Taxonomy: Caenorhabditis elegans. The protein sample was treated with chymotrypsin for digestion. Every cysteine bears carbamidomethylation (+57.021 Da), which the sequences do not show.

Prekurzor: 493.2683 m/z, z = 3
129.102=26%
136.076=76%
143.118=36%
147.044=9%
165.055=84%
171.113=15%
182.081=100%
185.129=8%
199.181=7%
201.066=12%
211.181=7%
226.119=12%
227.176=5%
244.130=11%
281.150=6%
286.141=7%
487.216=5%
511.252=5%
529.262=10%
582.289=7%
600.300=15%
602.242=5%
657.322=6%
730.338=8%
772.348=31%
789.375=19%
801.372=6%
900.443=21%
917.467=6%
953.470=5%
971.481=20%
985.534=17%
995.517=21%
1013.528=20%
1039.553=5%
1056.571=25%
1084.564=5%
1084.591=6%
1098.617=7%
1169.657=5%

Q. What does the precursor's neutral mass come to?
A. The value is 1476.783 Da, the product of (m/z − 1.00728) and 3.

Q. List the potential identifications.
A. GLDKDAGDKIIAVY
Match confidence: high

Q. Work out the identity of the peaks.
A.
ion	m/z
y1	182.081
immonium Y	136.076
a2	143.118
b8	772.348
b9	900.443
b10-H2O	995.517
b10	1013.528
a10	985.534
b6	600.300
b2	171.113
int. DK	244.130
b5	529.262
int. IA	185.129
int. II-CO	199.181
b6-H2O	582.289
b3	286.141
b7	657.322
y2	281.150
int. II	227.176
b5-H2O	511.252

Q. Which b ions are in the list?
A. b2, b3, b5, b6, b7, b8, b9 and b10.

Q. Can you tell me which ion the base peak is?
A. For m/z 182.081, the assignment is y1: the last residue (Y), charge 1+.

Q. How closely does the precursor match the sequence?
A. Calc. m/z 493.2681, error +0.4 ppm.